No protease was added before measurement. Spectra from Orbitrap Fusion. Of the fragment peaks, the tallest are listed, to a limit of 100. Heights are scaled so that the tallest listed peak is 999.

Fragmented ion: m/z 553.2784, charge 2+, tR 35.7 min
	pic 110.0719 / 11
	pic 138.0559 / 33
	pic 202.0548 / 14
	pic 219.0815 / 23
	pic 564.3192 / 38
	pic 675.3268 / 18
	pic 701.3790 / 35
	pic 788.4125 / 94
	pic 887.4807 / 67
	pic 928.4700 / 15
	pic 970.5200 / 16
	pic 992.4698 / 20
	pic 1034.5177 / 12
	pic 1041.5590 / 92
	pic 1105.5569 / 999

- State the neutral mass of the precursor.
  A neutral mass of 1104.542 Da follows from (m/z − 1.00728) × 2.

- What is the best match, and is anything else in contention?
  AM(+15.99)VSHFERL
Conf.: firm

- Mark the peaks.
  564.32 (y4), 701.38 (y5), 788.41 (y6), 887.48 (y7), 1034.52 (y8), 219.08 (b2), 970.52 (y8-CH4SO), 1105.56 (parent), 110.07 (immonium H)

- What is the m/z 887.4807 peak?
  Peak at m/z 887.4807, assigned y7: the last 7 residues (VSHFERL), charge 1+.